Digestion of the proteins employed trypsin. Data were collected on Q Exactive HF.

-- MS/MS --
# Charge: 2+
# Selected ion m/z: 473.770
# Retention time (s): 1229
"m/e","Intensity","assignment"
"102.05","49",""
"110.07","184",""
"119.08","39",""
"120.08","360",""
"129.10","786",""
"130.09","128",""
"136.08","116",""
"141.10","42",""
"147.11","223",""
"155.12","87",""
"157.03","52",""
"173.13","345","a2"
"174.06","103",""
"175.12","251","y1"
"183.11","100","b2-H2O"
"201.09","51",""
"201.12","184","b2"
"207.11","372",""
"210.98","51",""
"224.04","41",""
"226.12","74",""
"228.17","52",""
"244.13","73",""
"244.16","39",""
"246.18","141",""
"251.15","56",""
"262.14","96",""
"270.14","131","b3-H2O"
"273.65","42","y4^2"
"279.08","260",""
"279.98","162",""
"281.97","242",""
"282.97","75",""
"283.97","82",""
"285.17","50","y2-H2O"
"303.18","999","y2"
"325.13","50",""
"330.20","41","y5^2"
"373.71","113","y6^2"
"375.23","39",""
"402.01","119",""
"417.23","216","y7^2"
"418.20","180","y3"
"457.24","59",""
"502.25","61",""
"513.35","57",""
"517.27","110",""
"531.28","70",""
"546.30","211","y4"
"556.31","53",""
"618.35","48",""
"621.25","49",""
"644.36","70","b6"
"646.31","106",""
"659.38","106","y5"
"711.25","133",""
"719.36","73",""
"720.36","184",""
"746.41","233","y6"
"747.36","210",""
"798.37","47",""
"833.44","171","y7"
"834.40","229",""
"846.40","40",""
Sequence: LSSLKDQR (99%)
Modifications: none
Share of listed intensity explained: 37%
Bonds covered: 7 of 7
Precursor neutral mass: 945.525 Da
Specificity: one end was not made by the enzyme
Stretches of unproven order: none